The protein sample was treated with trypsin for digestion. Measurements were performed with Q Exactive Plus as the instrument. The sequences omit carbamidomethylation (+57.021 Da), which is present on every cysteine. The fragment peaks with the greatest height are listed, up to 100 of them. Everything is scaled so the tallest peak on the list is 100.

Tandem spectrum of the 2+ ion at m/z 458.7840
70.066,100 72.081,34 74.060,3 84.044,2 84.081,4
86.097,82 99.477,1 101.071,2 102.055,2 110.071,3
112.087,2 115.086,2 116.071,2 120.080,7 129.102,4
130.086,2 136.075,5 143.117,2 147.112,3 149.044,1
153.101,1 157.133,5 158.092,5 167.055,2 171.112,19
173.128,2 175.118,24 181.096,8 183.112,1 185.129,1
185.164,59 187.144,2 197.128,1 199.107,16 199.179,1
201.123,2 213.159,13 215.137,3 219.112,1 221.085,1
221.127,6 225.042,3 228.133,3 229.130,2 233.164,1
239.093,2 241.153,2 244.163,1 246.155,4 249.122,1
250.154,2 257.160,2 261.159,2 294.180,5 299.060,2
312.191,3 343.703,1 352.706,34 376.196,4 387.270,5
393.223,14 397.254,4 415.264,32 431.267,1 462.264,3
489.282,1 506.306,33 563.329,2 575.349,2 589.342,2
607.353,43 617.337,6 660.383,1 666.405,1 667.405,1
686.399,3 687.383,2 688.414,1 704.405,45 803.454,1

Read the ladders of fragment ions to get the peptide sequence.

The 2+ precursor ion, m/z 458.7840, has neutral mass 915.553 Da.

With water plus a proton (19.018) as the starting point, the y ladder from the C-terminus reads:
y1 175.118: +156.100 = R
y2 246.155: +71.037 = A
y3 393.223: +147.068 = F
y4 506.306: +113.083 = L/I
y5 607.353: +101.047 = T
y6 704.405: +97.052 = P
Subtract the last y ion from the whole peptide (MH+): 212.16 = maybe L/I + V; order not shown

These singly charged ions give only part of the sequence: [212.16]PTLFAR. Leu and Ile weigh the same, so both are written L.

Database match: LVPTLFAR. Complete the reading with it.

LV accounts for the 212.16 gap (calc. 212.152).
Its calculated mass is 915.554 Da, and the precursor gives 915.553.

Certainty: secure
Annotated peaks:
70.066  P immonium
72.081  V immonium
74.060  T immonium
86.097  L/I immonium
112.087  R-NH3 immonium
120.080  F immonium
158.092  y1-NH3+
171.112  int(PT-CO)
175.118  y1+
181.096  int(PT-H2O)
185.164  a2+
187.144  int(TL-CO)
197.128  int(VP)
199.107  int(PT)
213.159  b2+
215.137  int(TL)
219.112  int(FA)
229.130  y2-NH3+
233.164  int(LF-CO)
246.155  y2+
261.159  int(LF)
294.180  int(PTL-H2O)
312.191  int(PTL)
343.703  y6-H2O++
352.706  y6++
376.196  y3-NH3+
393.223  y3+
489.282  y4-NH3+
506.306  y4+
589.342  y5-H2O+
607.353  y5+
686.399  y6-H2O+
687.383  y6-NH3+
704.405  y6+